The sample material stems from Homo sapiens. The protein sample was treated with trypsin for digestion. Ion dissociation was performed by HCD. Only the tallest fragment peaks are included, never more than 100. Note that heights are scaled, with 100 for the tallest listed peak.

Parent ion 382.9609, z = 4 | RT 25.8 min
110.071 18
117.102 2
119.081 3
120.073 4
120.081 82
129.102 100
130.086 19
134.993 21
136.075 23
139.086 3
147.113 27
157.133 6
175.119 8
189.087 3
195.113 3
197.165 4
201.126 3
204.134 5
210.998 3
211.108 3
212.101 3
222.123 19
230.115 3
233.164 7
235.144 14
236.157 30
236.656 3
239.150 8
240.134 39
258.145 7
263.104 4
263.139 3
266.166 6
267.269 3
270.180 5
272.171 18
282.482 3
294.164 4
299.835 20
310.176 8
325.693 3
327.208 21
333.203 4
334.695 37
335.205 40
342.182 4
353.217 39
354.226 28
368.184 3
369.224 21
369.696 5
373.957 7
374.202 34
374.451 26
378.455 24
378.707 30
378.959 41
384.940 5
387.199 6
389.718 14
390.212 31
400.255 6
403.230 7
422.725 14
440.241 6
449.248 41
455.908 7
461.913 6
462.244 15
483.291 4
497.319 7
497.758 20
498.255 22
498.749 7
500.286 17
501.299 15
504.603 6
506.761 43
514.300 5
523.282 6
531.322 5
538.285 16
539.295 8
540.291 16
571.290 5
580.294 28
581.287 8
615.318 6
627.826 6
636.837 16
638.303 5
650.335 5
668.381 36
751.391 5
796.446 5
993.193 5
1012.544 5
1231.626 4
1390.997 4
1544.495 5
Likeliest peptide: QKLFDTQHRVEK
Confidence in the match: 0.99
PTMs: none
Chemical formula: C67H109N21O20
Matched intensity: 58%
Cleavages seen: 8 of 11
Source protein: tRNA wybutosine-synthesizing protein 2 homolog (TRMT12, Q53H54)
Location: 40-51
Organism: Homo sapiens
Observed mass: 1527.814 Da
Fragment assignments: 110.071 H immonium | 120.081 b2-H2O++ | 129.102 y1-H2O+ | 130.086 y1-NH3+ | 147.113 y1+ | 212.101 int. TQ-H2O | 230.115 int. TQ | 239.150 b2-H2O+ | 240.134 b2-NH3+ | 258.145 y2-H2O+ | 263.104 int. FD | 266.166 y4++ | 299.835 y7+++ | 325.693 y5-H2O++ | 334.695 y5++ | 353.217 b3-NH3+ | 378.455 prec-H2O++++ | 378.707 prec-NH3++++ | 378.959 prec-NH3++++ iso1 | 387.199 y9+++ | 389.718 y6-H2O++ | 390.212 y6-NH3++ | 440.241 y7-H2O++ | 449.248 y7++ | 497.758 y8-H2O++ | 498.255 y8-H2O++ iso1 | 500.286 b4-NH3+ | 506.761 y8++ | 514.300 y4-NH3+ | 531.322 y4+ | 571.290 y9-H2O++ | 580.294 y9++ | 615.318 b5-NH3+ | 627.826 y10-H2O++ | 636.837 y10++ | 668.381 y5+ | 796.446 y6+